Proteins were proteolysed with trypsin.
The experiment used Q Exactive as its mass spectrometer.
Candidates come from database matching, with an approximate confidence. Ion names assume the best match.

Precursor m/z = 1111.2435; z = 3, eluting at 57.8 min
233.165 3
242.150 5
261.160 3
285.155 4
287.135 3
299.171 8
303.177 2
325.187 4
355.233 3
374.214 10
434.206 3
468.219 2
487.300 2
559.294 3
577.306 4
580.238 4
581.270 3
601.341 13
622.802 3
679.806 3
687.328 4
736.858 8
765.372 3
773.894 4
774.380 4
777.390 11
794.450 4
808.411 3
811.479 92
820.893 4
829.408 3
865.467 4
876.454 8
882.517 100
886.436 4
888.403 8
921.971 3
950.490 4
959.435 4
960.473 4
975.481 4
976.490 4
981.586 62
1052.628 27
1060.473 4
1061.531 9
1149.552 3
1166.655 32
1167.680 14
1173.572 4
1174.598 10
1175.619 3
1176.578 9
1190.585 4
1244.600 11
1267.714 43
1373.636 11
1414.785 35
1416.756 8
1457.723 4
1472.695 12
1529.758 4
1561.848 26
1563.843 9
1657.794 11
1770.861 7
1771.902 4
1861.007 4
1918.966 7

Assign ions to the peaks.
y(2) +QR 303.177
y(3) +A 374.214
y(4) +L 487.300
y(5) +N 601.341
y(7) +PI 811.479
y(8) +A 882.517
y(9) +V 981.586
y(10) +A 1052.628
y(11) +N 1166.655
y(12) +T 1267.714
y(13) +F 1414.785
y(14) +F 1561.848
b(5) 468.219
b(9) 888.403
b(10) +A 959.435
b(11) +T 1060.473
b(12) +L 1173.572
b(13) +A 1244.600
b(13)++ 622.802
b(14) +E 1373.636
b(14)++ 687.328
b(15) +V 1472.695
b(15)++ 736.858
b(16) +G 1529.758
b(16)++ 765.372
b(17) +Q 1657.794
b(17)++ 829.408
b(18) +L 1770.861
y(7)-NH3 794.450
b(6)-NH3 580.238
b(17)-NH3++ 820.893
internal LF-CO 233.165
internal QL 242.150
internal LF 261.160
internal VGQ 285.155
internal TNA 287.135
internal GQL 299.171
internal PIN 325.187
internal FTNA 434.206
internal PGHATL 577.306

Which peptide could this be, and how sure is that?
#1 GPANQEPGHATLAEVGQLFFTNAVAPINLAQR - 99%

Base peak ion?
The annotation at m/z 882.517 is y(8), which stands for the last 8 residues (APINLAQR), charge 1+.

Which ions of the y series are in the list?
y2, y3, y4, y5, y7, y8, y9, y10, y11, y12, y13 and y14.

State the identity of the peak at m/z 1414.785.
For m/z 1414.785, the assignment is y(13): the last 13 residues (FTNAVAPINLAQR), charge 1+.

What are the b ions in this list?
b5, b9, b10, b11, b12, b13, b14, b15, b16, b17 and b18.